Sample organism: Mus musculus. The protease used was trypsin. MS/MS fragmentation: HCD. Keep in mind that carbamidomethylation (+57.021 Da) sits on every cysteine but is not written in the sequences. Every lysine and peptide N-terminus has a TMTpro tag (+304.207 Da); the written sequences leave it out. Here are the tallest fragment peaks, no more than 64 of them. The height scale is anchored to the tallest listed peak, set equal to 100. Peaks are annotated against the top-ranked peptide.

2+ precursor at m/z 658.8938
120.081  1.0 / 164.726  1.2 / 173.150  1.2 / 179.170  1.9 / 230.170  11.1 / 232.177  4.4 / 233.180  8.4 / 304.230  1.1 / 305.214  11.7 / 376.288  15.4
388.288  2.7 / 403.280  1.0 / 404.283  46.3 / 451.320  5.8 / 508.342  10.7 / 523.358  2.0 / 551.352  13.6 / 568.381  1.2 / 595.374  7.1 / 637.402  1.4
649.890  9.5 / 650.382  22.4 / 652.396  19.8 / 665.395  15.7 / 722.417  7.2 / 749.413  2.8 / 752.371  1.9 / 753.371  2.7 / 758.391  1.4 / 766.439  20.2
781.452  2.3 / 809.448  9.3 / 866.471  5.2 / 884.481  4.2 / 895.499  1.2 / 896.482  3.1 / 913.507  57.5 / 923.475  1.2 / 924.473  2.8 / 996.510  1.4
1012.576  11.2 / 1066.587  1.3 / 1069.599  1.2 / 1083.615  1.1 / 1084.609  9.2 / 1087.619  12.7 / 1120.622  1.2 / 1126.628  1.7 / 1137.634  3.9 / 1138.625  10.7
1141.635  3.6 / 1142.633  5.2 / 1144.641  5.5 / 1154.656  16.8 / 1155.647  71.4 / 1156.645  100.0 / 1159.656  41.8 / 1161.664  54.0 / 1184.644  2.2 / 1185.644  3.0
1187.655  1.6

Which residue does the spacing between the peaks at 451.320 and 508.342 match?
The observed gap, 57.022, agrees with the residue mass of glycine (G), 57.021.

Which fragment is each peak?
913.507,y6
404.283,b1
650.382,parent-NH3++
766.439,y5
652.396,y4
665.395,b3
376.288,a1
551.352,b2
305.214,tag ion
508.342,y2
649.890,parent-H2O++
809.448,b5
722.417,b4
595.374,y3
451.320,y1
866.471,b6
896.482,y6-NH3
749.413,y5-NH3
781.452,a5
523.358,a2
637.402,a3
895.499,y6-H2O
120.081,immonium F

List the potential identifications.
1) VFNGSGK (secure, 99%)

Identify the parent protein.
V-type proton ATPase subunit B, brain isoform (Atp6v1b2, P62814), residues 131 to 137.